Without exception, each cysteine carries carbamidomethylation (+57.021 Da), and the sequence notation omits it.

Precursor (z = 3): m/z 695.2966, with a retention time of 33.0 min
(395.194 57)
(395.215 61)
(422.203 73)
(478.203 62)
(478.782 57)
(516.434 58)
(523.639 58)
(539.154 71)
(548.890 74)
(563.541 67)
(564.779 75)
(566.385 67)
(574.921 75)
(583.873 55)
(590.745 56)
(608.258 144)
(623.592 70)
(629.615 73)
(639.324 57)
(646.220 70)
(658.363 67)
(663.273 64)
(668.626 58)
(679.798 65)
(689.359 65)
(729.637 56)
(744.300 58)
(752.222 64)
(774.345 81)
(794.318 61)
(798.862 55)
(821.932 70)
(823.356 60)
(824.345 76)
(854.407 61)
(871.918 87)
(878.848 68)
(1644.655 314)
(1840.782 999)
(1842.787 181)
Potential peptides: {"ENPVGTFHCSMS[+79.9663]PGNLEK": "strong"}
Modified residues: phosphorylation on S12; Calculated mass: 2082.8540 Da; Precursor error: +6.7 ppm; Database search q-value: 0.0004; From protein: Tyrosine-protein phosphatase non-receptor type 9 (PTPN9, P43378); Protein positions: 313-330; Taxon: Homo sapiens; Precursor neutral mass: 2082.868 Da
Ion assignments:
422.203	b4-H2O
478.203	y8^2
639.324	int PVGTFH
794.318	y13^2
824.345	y7
871.918	y16-H3PO4^2
1644.655	y14
1840.782	y16

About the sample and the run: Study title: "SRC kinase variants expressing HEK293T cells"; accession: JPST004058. The specimen is from Homo sapiens. Lysate digested with EasyPep Mini kit; phosphopeptides enriched with High-Select TiO2 kit; LC-MS/MS. Conditions of this sample: strain: HEK293T; material: cell lysate; extract: TiO2 phosphopeptide enrichment; genotype: GFP only (control). Proteins were digested with trypsin.